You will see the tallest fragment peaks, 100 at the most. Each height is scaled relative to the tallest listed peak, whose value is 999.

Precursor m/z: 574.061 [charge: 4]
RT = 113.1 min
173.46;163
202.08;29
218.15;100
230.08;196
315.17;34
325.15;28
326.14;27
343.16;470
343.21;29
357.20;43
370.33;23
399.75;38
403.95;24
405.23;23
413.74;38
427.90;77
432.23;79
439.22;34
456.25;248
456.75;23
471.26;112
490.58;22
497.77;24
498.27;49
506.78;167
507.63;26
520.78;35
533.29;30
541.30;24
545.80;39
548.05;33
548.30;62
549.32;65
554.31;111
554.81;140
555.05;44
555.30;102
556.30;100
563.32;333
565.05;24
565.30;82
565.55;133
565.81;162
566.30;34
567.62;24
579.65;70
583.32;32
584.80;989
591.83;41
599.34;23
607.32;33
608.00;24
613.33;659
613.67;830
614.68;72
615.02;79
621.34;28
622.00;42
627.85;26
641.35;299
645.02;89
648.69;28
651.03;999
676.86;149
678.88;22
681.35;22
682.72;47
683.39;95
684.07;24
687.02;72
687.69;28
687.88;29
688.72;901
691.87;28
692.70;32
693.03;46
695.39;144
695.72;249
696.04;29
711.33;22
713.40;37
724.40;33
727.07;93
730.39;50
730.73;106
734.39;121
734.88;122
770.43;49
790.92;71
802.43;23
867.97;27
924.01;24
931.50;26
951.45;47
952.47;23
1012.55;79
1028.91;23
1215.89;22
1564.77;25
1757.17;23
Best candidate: NDLLTRLDALGAEQHLTVDAK
P(correct): 99%
Mods: none | Calculated monoisotopic mass: 2292.2074 Da | Bond coverage: 15 of 20 | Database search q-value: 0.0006 | From protein: ADP-sugar pyrophosphatase (Nudt5, Q9JKX6) | Taxon: Mus musculus | Measured neutral mass: 2292.215 Da
Peak labels:
- a2, 202.08
- y2, 218.15
- b2, 230.08
- a3, 315.17
- b3-H2O, 325.15
- b3-NH3, 326.14
- b3, 343.16
- b6 2+, 357.20
- b7-NH3 2+, 405.23
- b7 2+, 413.74
- y12 3+, 427.90
- b4-NH3, 439.22
- b4, 456.25
- b8 2+, 471.26
- b9-H2O 2+, 497.77
- b9-NH3 2+, 498.27
- b9 2+, 506.78
- y9 2+, 520.78
- b10-H2O 2+, 554.31
- b10-H2O 2+ M+1, 554.81
- y10 2+, 556.30
- b10 2+, 563.32
- y16 3+, 579.65
- b11-NH3 2+, 583.32
- y11 2+, 584.80
- b11 2+, 591.83
- y17 3+, 613.33
- y17 3+ M+1, 613.67
- b17 3+, 621.34
- y12 2+, 641.35
- y18 3+, 651.03
- y13 2+, 676.86
- y19 3+, 688.72
- b13 2+, 691.87
- b19 3+, 692.70
- b19 3+ M+1, 693.03
- b6, 713.40
- y20 3+, 727.07
- y15 2+, 790.92
- b17 2+, 931.50
- b9, 1012.55

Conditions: The biological material was derived from Mus musculus. Sample conditions: run type: fraction series; strain: C57BL/6; material: cerebellum; extract: synaptosome fraction; treatment: DSSO cross-linking; fraction: SCX fraction 17. Proteolysis was carried out with trypsin. Spectra from LTQ Orbitrap Elite, fragmentation method CID.